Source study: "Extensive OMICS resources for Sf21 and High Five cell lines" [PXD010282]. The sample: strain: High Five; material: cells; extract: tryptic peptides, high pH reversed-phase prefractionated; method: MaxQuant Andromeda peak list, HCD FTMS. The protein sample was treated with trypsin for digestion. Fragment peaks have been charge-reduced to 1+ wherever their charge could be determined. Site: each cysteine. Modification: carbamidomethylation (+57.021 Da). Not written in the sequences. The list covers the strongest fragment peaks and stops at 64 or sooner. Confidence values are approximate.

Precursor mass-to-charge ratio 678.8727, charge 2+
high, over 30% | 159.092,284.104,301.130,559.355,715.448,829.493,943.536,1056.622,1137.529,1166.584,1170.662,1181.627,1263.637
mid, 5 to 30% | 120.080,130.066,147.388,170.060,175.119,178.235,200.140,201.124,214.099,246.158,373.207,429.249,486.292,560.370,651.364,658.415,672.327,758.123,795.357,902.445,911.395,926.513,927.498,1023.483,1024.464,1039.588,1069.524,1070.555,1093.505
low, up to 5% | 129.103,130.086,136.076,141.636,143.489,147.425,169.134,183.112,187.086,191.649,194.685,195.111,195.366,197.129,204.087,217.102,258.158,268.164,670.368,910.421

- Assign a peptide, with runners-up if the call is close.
  1. WNLNNGVTLVAR (prob. 0.99)

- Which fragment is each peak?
  175.119 y1; 246.158 y2; 559.355 y5; 715.448 y7; 829.493 y8; 943.536 y9; 1056.622 y10; 1170.662 y11; 301.130 b2; 926.513 y9-17; 1039.588 y10-17; 284.104 b2-17; 670.368 precursor-17(2+); 183.112 int(VT-18); 201.124 int(VT); 159.092 imm(W)

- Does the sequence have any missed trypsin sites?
  Zero missed sites.